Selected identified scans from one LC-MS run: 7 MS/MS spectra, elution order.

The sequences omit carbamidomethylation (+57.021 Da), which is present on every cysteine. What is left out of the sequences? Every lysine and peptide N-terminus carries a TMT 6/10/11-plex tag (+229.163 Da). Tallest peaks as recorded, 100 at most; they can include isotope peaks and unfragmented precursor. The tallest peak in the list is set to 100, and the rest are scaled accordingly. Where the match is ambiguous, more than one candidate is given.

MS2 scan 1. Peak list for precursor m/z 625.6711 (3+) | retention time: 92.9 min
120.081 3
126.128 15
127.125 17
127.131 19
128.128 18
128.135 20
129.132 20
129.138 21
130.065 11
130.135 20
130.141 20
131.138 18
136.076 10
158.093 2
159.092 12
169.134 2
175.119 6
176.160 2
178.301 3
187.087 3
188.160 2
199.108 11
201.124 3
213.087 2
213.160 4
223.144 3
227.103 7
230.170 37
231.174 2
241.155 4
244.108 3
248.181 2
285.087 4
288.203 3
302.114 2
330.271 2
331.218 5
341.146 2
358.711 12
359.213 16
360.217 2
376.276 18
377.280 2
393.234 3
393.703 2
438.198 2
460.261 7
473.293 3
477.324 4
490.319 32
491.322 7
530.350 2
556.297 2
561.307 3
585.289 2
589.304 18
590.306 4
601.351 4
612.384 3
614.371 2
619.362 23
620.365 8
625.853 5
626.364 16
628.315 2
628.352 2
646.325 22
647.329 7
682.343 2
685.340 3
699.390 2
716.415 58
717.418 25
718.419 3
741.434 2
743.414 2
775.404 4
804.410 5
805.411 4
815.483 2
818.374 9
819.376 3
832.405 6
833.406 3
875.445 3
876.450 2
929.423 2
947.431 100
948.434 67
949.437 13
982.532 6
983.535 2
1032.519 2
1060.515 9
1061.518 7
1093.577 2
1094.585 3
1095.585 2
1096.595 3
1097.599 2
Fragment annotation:
* 126.128 = reporter
* 127.125 = reporter
* 127.131 = reporter
* 128.128 = reporter
* 128.135 = reporter
* 129.132 = reporter
* 129.138 = reporter
* 130.135 = reporter
* 130.141 = reporter
* 131.138 = reporter
* 159.092 = imm W
* 199.108 = internal PE-CO
* 213.160 = internal IV
* 227.103 = internal PE
* 230.170 = intact tag
* 231.174 = intact tag iso1
* 244.108 = internal GW
* 302.114 = internal WD
* 331.218 = a1
* 341.146 = internal PEN
* 358.711 = y4^2+
* 359.213 = b1
* 360.217 = b1 iso1
* 376.276 = y1
* 377.280 = y1 iso1
* 460.261 = b2
* 473.293 = y2-NH3
* 490.319 = y2
* 491.322 = y2 iso1
* 561.307 = a3
* 589.304 = b3
* 590.306 = b3 iso1
* 601.351 = y3-H2O
* 619.362 = y3
* 620.365 = y3 iso1
* 628.315 = b4-H2O
* 646.325 = b4
* 647.329 = b4 iso1
* 699.390 = y4-NH3
* 716.415 = y4
* 717.418 = y4 iso1
* 718.419 = y4 iso2
* 804.410 = a5
* 805.411 = a5 iso1
* 815.483 = y5
* 832.405 = b5
* 833.406 = b5 iso1
* 929.423 = b6-H2O
* 947.431 = b6
* 948.434 = b6 iso1
* 949.437 = b6 iso2
* 1032.519 = a7
* 1060.515 = b7
* 1061.518 = b7 iso1
Call: ETEGWDIVPENK [99%]
Modified residues: only the fixed ones
Monoisotopic mass: 1873.9827 Da
Backbone bonds with an ion: 11 of 11
Precursor neutral mass: 1873.991 Da
Order taken from the database: none

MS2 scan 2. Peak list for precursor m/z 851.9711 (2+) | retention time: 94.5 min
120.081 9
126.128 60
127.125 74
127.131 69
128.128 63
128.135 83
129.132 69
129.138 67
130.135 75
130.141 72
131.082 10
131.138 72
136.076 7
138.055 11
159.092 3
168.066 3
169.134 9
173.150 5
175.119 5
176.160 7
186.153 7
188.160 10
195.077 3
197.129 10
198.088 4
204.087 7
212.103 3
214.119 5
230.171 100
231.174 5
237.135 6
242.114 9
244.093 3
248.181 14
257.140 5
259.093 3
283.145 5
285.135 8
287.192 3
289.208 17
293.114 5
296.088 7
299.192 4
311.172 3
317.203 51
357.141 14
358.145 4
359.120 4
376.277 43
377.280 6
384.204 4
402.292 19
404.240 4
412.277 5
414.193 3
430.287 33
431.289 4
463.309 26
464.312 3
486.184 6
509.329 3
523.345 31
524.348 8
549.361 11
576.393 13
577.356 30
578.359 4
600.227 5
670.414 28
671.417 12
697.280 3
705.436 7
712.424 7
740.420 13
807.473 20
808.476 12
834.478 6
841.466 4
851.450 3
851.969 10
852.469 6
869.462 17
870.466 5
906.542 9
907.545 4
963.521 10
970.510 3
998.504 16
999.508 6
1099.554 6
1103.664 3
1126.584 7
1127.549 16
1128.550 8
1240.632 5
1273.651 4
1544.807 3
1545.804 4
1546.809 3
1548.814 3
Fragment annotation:
* 120.081 = imm F
* 126.128 = reporter
* 127.125 = reporter
* 127.131 = reporter
* 128.128 = reporter
* 128.135 = reporter
* 129.132 = reporter
* 129.138 = reporter
* 130.135 = reporter
* 130.141 = reporter
* 131.138 = reporter
* 136.076 = imm Y
* 230.171 = intact tag
* 231.174 = intact tag iso1
* 259.093 = internal EE
* 289.208 = a1
* 293.114 = internal YE
* 317.203 = b1
* 376.277 = y1
* 377.280 = y1 iso1
* 402.292 = a2
* 412.277 = b2-H2O
* 430.287 = b2
* 431.289 = b2 iso1
* 463.309 = y2
* 464.312 = y2 iso1
* 549.361 = a3
* 576.393 = y3
* 577.356 = b3
* 578.359 = b3 iso1
* 705.436 = y4
* 712.424 = a4
* 740.420 = b4
* 834.478 = y5
* 841.466 = a5
* 851.969 = precursor^2+
* 852.469 = precursor^2+ iso1
* 869.462 = b5
* 870.466 = b5 iso1
* 963.521 = y6
* 970.510 = a6
* 998.504 = b6
* 999.508 = b6 iso1
* 1099.554 = a7
* 1126.584 = y7
* 1127.549 = b7
* 1128.550 = b7 iso1
* 1240.632 = b8
* 1273.651 = y8
Call: SIFYEEEISK [99%]
Modified residues: only the fixed ones
Monoisotopic mass: 1701.9231 Da
Backbone bonds with an ion: 9 of 9
Precursor neutral mass: 1701.928 Da
Order taken from the database: none

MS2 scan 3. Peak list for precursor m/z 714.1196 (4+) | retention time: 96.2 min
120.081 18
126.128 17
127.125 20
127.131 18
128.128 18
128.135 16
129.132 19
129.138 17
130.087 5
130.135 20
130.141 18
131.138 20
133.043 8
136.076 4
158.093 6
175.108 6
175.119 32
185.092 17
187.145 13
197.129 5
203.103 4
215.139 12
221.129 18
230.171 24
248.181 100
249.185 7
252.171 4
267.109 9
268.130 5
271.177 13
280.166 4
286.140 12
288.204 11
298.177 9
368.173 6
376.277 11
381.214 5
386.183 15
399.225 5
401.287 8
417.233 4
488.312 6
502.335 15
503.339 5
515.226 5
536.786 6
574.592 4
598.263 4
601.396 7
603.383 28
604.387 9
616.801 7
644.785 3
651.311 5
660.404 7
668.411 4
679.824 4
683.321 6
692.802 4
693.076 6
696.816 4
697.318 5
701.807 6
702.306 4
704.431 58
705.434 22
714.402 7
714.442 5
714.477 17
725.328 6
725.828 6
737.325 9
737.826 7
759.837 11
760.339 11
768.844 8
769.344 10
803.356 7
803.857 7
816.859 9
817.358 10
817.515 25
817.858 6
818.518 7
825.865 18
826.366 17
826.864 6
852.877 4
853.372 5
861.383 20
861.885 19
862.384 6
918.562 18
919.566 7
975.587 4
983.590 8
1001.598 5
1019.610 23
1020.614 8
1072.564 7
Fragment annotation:
* 120.081 = imm F
* 126.128 = reporter
* 127.125 = reporter
* 127.131 = reporter
* 128.128 = reporter
* 128.135 = reporter
* 129.132 = reporter
* 129.138 = reporter
* 130.135 = reporter
* 130.141 = reporter
* 131.138 = reporter
* 133.043 = imm C(cam)
* 158.093 = y1-NH3
* 175.108 = internal TT-CO
* 175.119 = y1
* 185.092 = internal TT-H2O
* 187.145 = internal TL-CO
* 197.129 = internal TL-H2O
* 203.103 = internal TT
* 215.139 = internal TL
* 230.171 = intact tag
* 267.109 = internal HE
* 271.177 = y2-NH3
* 288.204 = y2
* 401.287 = y3
* 417.233 = internal TTLT
* 502.335 = y4
* 503.339 = y4 iso1
* 515.226 = internal FHET
* 536.786 = b7^2+
* 603.383 = y5
* 604.387 = y5 iso1
* 616.801 = b8^2+
* 696.816 = b9^2+
* 697.318 = b9^2+ iso1
* 704.431 = y6
* 705.434 = y6 iso1
* 725.328 = b10^2+
* 725.828 = b10^2+ iso1
* 759.837 = b11-H2O^2+
* 760.339 = b11-H2O^2+ iso1
* 768.844 = b11^2+
* 769.344 = b11^2+ iso1
* 816.859 = b12-H2O^2+
* 817.358 = b12-NH3^2+
* 817.515 = y7
* 817.858 = b12-NH3^2+ iso1
* 818.518 = y7 iso1
* 825.865 = b12^2+
* 826.366 = b12^2+ iso1
* 826.864 = b12^2+ iso2
* 852.877 = b13-NH3^2+
* 853.372 = b13-NH3^2+ iso1
* 861.383 = b13^2+
* 861.885 = b13^2+ iso1
* 862.384 = b13^2+ iso2
* 918.562 = y8
* 919.566 = y8 iso1
* 1001.598 = y9-H2O
* 1019.610 = y9
* 1020.614 = y9 iso1
* 1072.564 = b7
Call: TFHETLNCCGSNALTTLTTTILR [99%]
Modified residues: only the fixed ones
Monoisotopic mass: 2852.4364 Da
Backbone bonds with an ion: 16 of 22
Precursor neutral mass: 2852.449 Da
Order taken from the database: T1-N7

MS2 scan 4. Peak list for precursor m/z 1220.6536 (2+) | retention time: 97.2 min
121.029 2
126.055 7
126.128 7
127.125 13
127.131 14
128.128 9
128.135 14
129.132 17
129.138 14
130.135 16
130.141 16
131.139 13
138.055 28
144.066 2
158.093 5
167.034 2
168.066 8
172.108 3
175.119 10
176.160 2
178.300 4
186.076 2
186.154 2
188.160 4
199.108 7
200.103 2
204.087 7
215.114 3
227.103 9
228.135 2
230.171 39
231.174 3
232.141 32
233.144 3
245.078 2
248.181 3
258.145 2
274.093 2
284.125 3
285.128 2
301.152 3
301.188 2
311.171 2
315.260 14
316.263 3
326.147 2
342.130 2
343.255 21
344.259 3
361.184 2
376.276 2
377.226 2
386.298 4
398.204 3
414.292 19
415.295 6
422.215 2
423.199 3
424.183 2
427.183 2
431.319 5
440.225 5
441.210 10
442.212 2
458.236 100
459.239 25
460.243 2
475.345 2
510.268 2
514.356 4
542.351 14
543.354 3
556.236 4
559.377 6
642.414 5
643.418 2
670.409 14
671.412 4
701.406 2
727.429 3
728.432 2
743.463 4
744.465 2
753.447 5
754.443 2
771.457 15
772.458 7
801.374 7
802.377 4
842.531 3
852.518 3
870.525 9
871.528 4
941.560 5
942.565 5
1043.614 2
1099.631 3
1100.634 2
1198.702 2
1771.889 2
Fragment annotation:
* 126.128 = reporter
* 127.125 = reporter
* 127.131 = reporter
* 128.128 = reporter
* 128.135 = reporter
* 129.132 = reporter
* 129.138 = reporter
* 130.135 = reporter
* 130.141 = reporter
* 131.139 = reporter
* 158.093 = y1-NH3
* 172.108 = internal AQ-CO
* 175.119 = y1
* 199.108 = internal PE-CO
* 200.103 = internal AQ
* 215.114 = y2-NH3
* 227.103 = internal PE
* 228.135 = internal NI
* 230.171 = intact tag
* 231.174 = intact tag iso1
* 232.141 = y2
* 233.144 = y2 iso1
* 245.078 = internal DE
* 258.145 = internal TGV
* 284.125 = internal PEG
* 315.260 = a1
* 316.263 = a1 iso1
* 342.130 = internal DPE
* 343.255 = b1
* 344.259 = b1 iso1
* 361.184 = y3
* 386.298 = a2
* 414.292 = b2
* 415.295 = b2 iso1
* 440.225 = y4-H2O
* 441.210 = y4-NH3
* 442.212 = y4-NH3 iso1
* 458.236 = y4
* 459.239 = y4 iso1
* 460.243 = y4 iso2
* 514.356 = a3
* 542.351 = b3
* 543.354 = b3 iso1
* 556.236 = y5-NH3
* 642.414 = a4
* 643.418 = a4 iso1
* 670.409 = b4
* 671.412 = b4 iso1
* 743.463 = a5
* 744.465 = a5 iso1
* 753.447 = b5-H2O
* 771.457 = b5
* 772.458 = b5 iso1
* 801.374 = y7
* 802.377 = y7 iso1
* 842.531 = a6
* 852.518 = b6-H2O
* 870.525 = b6
* 871.528 = b6 iso1
* 941.560 = b7
* 942.565 = b7 iso1
* 1099.631 = b9
* 1100.634 = b9 iso1
* 1198.702 = b10
Call: LAQQTVATGVVNIDEVDPEGR [99%]
Modified residues: only the fixed ones
Monoisotopic mass: 2439.2808 Da
Backbone bonds with an ion: 14 of 20
Precursor neutral mass: 2439.293 Da
Order taken from the database: T8-G9, V11-D14, E15-D17

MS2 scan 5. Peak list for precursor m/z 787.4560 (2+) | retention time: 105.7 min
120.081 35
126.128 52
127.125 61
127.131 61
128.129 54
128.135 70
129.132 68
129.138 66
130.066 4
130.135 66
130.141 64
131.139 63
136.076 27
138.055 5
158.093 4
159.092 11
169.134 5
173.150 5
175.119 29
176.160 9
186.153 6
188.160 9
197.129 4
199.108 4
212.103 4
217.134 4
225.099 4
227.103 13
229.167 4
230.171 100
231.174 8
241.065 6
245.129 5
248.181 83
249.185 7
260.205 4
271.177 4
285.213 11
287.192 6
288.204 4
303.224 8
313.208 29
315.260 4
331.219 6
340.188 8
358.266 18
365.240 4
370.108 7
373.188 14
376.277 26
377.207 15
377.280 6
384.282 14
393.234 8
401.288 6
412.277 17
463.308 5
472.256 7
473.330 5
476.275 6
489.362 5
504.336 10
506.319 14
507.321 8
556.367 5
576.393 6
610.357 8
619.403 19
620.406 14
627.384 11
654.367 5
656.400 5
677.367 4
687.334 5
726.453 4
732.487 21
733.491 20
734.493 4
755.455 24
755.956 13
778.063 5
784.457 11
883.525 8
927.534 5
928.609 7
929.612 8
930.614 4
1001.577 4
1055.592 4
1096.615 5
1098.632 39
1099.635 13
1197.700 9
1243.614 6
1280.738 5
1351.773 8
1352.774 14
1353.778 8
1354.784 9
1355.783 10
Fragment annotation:
* 120.081 = imm F
* 126.128 = reporter
* 127.125 = reporter
* 127.131 = reporter
* 128.129 = reporter
* 128.135 = reporter
* 129.132 = reporter
* 129.138 = reporter
* 130.135 = reporter
* 130.141 = reporter
* 131.139 = reporter
* 158.093 = y1-NH3
* 175.119 = y1
* 230.171 = intact tag
* 231.174 = intact tag iso1
* 271.177 = y2-NH3
* 288.204 = y2
* 377.207 = b1
* 401.288 = y3
* 412.277 = b2-CH4SO
* 476.275 = b2
* 610.357 = y5-NH3
* 627.384 = y5
* 656.400 = b4-CH4SO
* 726.453 = y6
* 755.455 = precursor-CH4SO^2+
* 755.956 = precursor-CH4SO^2+ iso1
* 784.457 = b5-CH4SO
* 883.525 = b6-CH4SO
* 1001.577 = y8
* 1098.632 = y9
* 1099.635 = y9 iso1
* 1197.700 = y10
Call: M[Oxidation]VPFQVPEILR [99%]
Modified residues: oxidation on M1
Monoisotopic mass: 1572.8901 Da
Backbone bonds with an ion: 8 of 10
Precursor neutral mass: 1572.897 Da
Order taken from the database: F4-Q5, P7-E8

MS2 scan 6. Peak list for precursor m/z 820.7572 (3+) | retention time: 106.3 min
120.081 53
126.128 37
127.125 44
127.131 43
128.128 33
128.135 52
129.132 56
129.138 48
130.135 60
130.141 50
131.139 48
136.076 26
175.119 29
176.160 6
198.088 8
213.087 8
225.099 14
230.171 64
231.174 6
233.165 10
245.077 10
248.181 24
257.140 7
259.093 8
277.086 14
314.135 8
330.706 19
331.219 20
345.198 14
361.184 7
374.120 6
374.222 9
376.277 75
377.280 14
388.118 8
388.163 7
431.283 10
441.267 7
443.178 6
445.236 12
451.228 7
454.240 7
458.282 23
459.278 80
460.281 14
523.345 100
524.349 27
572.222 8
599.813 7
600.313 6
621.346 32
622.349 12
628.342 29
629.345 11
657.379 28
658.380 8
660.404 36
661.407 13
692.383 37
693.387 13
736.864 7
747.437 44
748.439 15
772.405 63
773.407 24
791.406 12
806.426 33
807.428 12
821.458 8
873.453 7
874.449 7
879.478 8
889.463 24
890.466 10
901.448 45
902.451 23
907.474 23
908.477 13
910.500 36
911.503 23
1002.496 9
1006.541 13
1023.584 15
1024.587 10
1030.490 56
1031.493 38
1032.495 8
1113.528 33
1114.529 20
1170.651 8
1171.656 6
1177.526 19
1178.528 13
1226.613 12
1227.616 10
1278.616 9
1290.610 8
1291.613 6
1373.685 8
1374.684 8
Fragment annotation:
* 120.081 = imm F
* 126.128 = reporter
* 127.125 = reporter
* 127.131 = reporter
* 128.128 = reporter
* 128.135 = reporter
* 129.132 = reporter
* 129.138 = reporter
* 130.135 = reporter
* 130.141 = reporter
* 131.139 = reporter
* 136.076 = imm Y
* 225.099 = internal SH
* 230.171 = intact tag
* 231.174 = intact tag iso1
* 245.077 = internal DE
* 259.093 = internal EE
* 277.086 = internal EM[Oxidation]
* 314.135 = internal PTD
* 330.706 = y3^2+
* 331.219 = b1
* 374.120 = internal DEE
* 374.222 = y4^2+
* 376.277 = y1
* 377.280 = y1 iso1
* 388.163 = internal YSH
* 431.283 = a2
* 441.267 = b2-H2O
* 443.178 = internal PTDE
* 459.278 = b2
* 460.281 = b2 iso1
* 523.345 = y2
* 524.349 = y2 iso1
* 572.222 = internal PTDEE
* 657.379 = b4
* 658.380 = b4 iso1
* 660.404 = y3
* 661.407 = y3 iso1
* 747.437 = y4
* 748.439 = y4 iso1
* 772.405 = b5
* 773.407 = b5 iso1
* 873.453 = a6
* 874.449 = a6 iso1
* 901.448 = b6
* 902.451 = b6 iso1
* 910.500 = y5
* 911.503 = y5 iso1
* 1002.496 = a7
* 1023.584 = y6
* 1024.587 = y6 iso1
* 1030.490 = b7
* 1031.493 = b7 iso1
* 1032.495 = b7 iso2
* 1113.528 = b8-CH4SO
* 1114.529 = b8-CH4SO iso1
* 1170.651 = y7
* 1171.656 = y7 iso1
* 1177.526 = b8
* 1178.528 = b8 iso1
* 1226.613 = b9-CH4SO
* 1227.616 = b9-CH4SO iso1
* 1290.610 = b9
* 1291.613 = b9 iso1
* 1373.685 = b10-CH4SO
* 1374.684 = b10-CH4SO iso1
Call: TQPTDEEM[Oxidation]LFIYSHFK [99%]
Modified residues: oxidation on M8
Monoisotopic mass: 2459.2448 Da
Backbone bonds with an ion: 14 of 15
Precursor neutral mass: 2459.250 Da
Order taken from the database: P3-T4

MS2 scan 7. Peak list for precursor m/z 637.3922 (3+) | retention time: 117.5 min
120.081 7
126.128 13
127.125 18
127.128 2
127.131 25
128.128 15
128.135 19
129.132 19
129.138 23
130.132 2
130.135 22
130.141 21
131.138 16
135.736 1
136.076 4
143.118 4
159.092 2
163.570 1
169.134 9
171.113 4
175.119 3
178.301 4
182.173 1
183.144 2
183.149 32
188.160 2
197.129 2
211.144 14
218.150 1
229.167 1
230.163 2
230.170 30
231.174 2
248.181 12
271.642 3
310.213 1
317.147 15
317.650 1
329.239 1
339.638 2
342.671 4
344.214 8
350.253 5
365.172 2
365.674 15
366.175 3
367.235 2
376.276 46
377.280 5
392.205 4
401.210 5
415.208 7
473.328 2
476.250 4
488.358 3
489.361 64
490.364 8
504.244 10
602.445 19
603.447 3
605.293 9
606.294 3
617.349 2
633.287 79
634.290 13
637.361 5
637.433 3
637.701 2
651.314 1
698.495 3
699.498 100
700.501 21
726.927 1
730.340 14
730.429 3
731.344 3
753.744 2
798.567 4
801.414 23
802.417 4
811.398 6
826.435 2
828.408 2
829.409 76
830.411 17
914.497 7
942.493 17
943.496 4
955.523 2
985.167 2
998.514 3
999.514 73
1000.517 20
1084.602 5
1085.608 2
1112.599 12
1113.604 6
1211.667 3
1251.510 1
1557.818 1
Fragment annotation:
* 126.128 = reporter
* 127.125 = reporter
* 127.128 = reporter
* 127.131 = reporter
* 128.128 = reporter
* 128.135 = reporter
* 129.132 = reporter
* 129.138 = reporter
* 130.132 = reporter
* 130.135 = reporter
* 130.141 = reporter
* 131.138 = reporter
* 143.118 = internal IG-CO
* 169.134 = internal PV-CO
* 171.113 = internal IG
* 183.149 = internal PI-CO
* 197.129 = internal PV
* 211.144 = internal PI
* 230.170 = intact tag
* 231.174 = intact tag iso1
* 310.213 = internal PVI
* 344.214 = b1
* 350.253 = y4^2+
* 367.235 = internal PVIG
* 376.276 = y1
* 377.280 = y1 iso1
* 476.250 = a2
* 489.361 = y2
* 490.364 = y2 iso1
* 504.244 = b2
* 602.445 = y3
* 603.447 = y3 iso1
* 605.293 = a3
* 606.294 = a3 iso1
* 633.287 = b3
* 634.290 = b3 iso1
* 699.498 = y4
* 700.501 = y4 iso1
* 730.340 = b4
* 731.344 = b4 iso1
* 798.567 = y5
* 801.414 = a5
* 802.417 = a5 iso1
* 811.398 = b5-H2O
* 829.409 = b5
* 830.411 = b5 iso1
* 914.497 = a6
* 942.493 = b6
* 943.496 = b6 iso1
* 999.514 = b7
* 1000.517 = b7 iso1
* 1084.602 = a8
* 1085.608 = a8 iso1
* 1112.599 = b8
* 1113.604 = b8 iso1
* 1211.667 = b9
Call: NCEPVIGLVPILK [99%]
Modified residues: only the fixed ones
Monoisotopic mass: 1909.1476 Da
Backbone bonds with an ion: 12 of 12
Precursor neutral mass: 1909.155 Da
Order taken from the database: none

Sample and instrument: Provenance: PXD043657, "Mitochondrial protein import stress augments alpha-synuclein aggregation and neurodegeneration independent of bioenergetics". Sample source (organism): Mus musculus. Mouse model of Parkinson disease expressing A53T alpha-synuclein was compared with the same model carrying a mild mitochondrial protein import clogger (Ant1 mutant). Detergent-insoluble fractions of spinal cord were analysed by TMT proteomics to find co-aggregating mitochondrial proteins. Sample conditions: material: spinal cord, Triton X-100 insoluble fraction; extract: 0.5% Triton X-100 insoluble fraction. Digestion: trypsin. Mass spectrometer used: Orbitrap Fusion Lumos.